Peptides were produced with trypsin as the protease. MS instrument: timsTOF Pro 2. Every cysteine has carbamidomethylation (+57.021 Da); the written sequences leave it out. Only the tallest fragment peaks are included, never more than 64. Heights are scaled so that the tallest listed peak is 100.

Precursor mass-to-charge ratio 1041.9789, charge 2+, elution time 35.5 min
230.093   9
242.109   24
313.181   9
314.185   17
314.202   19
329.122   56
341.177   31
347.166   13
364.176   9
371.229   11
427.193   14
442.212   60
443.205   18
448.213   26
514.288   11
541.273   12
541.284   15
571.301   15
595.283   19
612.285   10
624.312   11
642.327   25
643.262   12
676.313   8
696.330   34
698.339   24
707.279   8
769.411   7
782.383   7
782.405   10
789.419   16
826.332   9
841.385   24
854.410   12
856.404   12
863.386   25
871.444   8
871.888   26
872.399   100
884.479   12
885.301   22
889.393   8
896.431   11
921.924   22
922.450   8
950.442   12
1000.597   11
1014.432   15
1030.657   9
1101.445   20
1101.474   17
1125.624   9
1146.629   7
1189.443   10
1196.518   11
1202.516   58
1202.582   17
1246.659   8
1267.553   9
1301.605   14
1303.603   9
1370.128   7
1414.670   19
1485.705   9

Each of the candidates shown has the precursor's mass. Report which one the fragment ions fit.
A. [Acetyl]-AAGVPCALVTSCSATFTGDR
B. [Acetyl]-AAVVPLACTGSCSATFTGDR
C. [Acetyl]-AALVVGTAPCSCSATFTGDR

A, namely [Acetyl]-AAGVPCALVTSCSATFTGDR.

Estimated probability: 99%
Marked peaks: y3 +GDR = 347.166, y4 +T = 448.213, y5 +F = 595.283, y6 +T = 696.330, y8 +SA = 854.410, y9 +C = 1014.432, y10 +S = 1101.474, y11 +T = 1202.516, y13 +LV = 1414.670, y14 +A = 1485.705, y16^2 +PC = 871.888, b3 +[Acetyl]-AAG = 242.109, b4 +V = 341.177, b8 = 782.383, y16-NH3^2 = 863.386, int. PCAL = 442.212, int. PCALVT = 642.327